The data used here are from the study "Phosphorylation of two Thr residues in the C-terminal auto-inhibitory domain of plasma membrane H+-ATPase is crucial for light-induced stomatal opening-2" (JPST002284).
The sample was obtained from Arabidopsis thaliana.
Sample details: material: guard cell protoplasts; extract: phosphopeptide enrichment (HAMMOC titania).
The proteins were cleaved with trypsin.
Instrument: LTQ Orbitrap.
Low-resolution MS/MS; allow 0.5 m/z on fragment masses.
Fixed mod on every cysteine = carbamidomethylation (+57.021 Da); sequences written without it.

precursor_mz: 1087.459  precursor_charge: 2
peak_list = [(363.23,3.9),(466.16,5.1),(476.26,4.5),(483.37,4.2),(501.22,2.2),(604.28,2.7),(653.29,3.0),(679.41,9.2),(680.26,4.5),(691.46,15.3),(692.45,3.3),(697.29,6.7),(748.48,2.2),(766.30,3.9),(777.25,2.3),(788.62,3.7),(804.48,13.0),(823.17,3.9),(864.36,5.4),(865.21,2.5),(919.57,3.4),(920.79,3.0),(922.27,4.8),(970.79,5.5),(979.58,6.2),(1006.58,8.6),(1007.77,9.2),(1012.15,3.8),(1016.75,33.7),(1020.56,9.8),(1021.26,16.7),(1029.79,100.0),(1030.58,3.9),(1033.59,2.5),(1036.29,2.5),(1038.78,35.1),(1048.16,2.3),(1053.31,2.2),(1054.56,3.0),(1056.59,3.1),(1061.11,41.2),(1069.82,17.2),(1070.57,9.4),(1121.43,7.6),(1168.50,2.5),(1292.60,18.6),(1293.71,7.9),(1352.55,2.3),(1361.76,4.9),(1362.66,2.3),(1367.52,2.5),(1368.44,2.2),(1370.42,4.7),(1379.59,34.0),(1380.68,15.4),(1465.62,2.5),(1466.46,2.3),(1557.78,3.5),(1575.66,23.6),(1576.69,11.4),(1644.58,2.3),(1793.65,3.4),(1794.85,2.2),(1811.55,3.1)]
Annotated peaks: 363.23 -> y3 +SEK | 476.26 -> y4 +L | 604.28 -> y5 +Q | 691.46 -> y6 +S | 804.48 -> y7 +L | 919.57 -> y8 +D | 1006.58 -> y9 +S | 1121.43 -> y10 +D | 1292.60 -> y12 +GN | 1379.59 -> y13 +S | 1575.66 -> y15 +PV | 788.62 -> y15++ | 979.58 -> y18++ +NTS(+79.97) | 1053.31 -> b10 | 1168.50 -> b11 +D | 1370.42 -> b13 +SD | 1811.55 -> b17 | 1361.76 -> y13-H2O | 1557.78 -> y15-H2O | 1644.58 -> y16-H3PO4 | 501.22 -> b5-H3PO4 | 679.41 -> b6-NH3 | 697.29 -> b7-H3PO4 | 777.25 -> b7-H2O | 864.36 -> b8-H2O | 922.27 -> b9-NH3 | 1036.29 -> b10-NH3 | 1070.57 -> b11-H3PO4 | 1352.55 -> b13-H2O | 1465.62 -> b14-H2O | 1793.65 -> b17-H2O | 1038.78 -> parent-H3PO4++ | 680.26 -> b6-NH3 isotope | 692.45 -> y6 isotope | 1293.71 -> y12 isotope | 1380.68 -> y13 isotope | 1576.69 -> y15 isotope
Best hit: SENTS(+79.97)PVSGNDSDLSQLSEK - very likely
Modifications: phosphorylation on S5
Chemical formula: C83H137N24O42P
Monoisotopic mass: 2172.9060 Da
Matched intensity: 50%
Cleavages seen: 12 of 19
Precursor neutral mass: 2172.903 Da